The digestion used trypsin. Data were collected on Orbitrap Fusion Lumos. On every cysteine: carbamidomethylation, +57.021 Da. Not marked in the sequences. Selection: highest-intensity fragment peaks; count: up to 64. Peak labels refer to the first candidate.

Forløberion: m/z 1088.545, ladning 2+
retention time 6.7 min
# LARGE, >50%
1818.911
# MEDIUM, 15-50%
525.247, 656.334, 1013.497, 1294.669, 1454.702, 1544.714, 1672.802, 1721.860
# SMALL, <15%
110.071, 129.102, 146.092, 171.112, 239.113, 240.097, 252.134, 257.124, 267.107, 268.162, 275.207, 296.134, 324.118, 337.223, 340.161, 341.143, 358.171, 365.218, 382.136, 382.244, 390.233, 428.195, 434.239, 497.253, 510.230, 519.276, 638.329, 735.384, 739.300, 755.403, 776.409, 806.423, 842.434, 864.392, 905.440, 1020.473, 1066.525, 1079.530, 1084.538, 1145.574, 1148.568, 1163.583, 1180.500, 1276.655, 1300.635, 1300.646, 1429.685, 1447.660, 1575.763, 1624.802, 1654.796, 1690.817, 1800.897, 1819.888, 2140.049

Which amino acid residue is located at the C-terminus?
Lysine, symbol K.

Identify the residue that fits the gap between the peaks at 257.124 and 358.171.
The residue mass of threonine (T) is 101.048, which matches the gap of 101.047.

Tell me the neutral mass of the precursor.
The m/z less the proton mass (1.00728), all multiplied by 2, is 2175.075 Da.

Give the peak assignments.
{"275.207": "y2 +KK", "390.233": "y3 +D", "519.276": "y4 +E", "656.334": "y5 +H", "755.403": "y6 +V", "842.434": "y7 +S", "1013.497": "y9 +GN", "1084.538": "y10 +A", "1294.669": "y12 +PL", "1454.702": "y13 +C", "1624.802": "y15 +GL", "1721.860": "y16 +P", "1818.911": "y17 +P", "257.124": "b2 +QQ", "358.171": "b3 +T", "1163.583": "b11", "129.102": "y1-H2O", "638.329": "y5-H2O", "1066.525": "y10-H2O", "1276.655": "y12-H2O", "1800.897": "y17-H2O", "239.113": "b2-H2O", "240.097": "b2-NH3", "340.161": "b3-H2O", "341.143": "b3-NH3", "1145.574": "b11-H2O", "1079.530": "precursor-H2O²⁺", "171.112": "int. GL", "252.134": "int. PPG", "267.107": "int. HE", "365.218": "int. PPGL", "382.136": "int. HED", "428.195": "int. PGLC", "510.230": "int. HEDK", "525.247": "int. PPGLC", "110.071": "imm. H"}

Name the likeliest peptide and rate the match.
QQTPPGLCPLAGNSVHEDKK
Assignment confidence: 99%

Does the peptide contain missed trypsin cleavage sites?
Count: 1. Location: after K19.

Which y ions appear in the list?
y2, y3, y4, y5, y6, y7, y9, y10, y12, y13, y15, y16 and y17.

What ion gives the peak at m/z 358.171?
m/z 358.171: b3, the first 3 residues (QQT), charge 1+.

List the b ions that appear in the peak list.
b2, b3 and b11.